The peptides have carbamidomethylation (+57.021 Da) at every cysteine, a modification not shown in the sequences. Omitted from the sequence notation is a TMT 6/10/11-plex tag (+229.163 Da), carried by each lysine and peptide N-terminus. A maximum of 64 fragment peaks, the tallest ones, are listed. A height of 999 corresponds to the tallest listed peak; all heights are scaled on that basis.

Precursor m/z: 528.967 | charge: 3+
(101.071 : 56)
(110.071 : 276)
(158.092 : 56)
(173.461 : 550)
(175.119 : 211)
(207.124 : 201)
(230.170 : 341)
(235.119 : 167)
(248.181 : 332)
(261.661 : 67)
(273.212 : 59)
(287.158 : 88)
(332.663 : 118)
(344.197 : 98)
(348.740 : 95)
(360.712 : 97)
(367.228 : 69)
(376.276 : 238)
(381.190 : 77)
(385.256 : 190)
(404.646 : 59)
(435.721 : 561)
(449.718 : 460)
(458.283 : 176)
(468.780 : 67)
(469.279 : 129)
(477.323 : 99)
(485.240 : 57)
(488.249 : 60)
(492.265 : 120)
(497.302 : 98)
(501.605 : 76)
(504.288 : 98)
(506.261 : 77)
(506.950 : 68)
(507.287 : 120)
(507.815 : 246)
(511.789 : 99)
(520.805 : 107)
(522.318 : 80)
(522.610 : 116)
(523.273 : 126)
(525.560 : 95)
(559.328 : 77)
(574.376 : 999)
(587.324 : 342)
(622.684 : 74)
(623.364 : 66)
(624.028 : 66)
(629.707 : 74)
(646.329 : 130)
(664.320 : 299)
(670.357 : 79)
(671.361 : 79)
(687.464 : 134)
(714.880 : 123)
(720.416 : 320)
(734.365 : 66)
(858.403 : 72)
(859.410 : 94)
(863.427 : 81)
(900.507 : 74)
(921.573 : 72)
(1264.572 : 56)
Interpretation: HHCPHLPTK (almost certain)
Elemental formula: C65[13C]8H115N19[15N]2O16S | Share of listed intensity explained: 34% | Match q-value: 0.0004 | Source protein: Stabilizer of axonemal microtubules 1 (SAXO1, Q8IYX7) | Protein positions: 15-23
Peak annotations:
376.276 → y1
477.323 → y2
574.376 → y3
687.464 → y4
921.573 → y6
367.228 → b1
504.288 → b2
664.320 → b3
332.663 → b3^2
381.190 → b4^2
449.718 → b5^2
506.261 → b6^2
110.071 → Imm-H
230.170 → cleaved tag

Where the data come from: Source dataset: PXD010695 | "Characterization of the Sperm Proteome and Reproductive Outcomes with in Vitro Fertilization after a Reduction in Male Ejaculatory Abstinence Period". Organism(s): Homo sapiens. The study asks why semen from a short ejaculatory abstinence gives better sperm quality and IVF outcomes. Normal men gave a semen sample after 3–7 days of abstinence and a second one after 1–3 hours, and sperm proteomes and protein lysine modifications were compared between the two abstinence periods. The sample: material: sperm from semen; clinical group: normal. Digested with trypsin. Instrument: Orbitrap Fusion; fragmentation: HCD.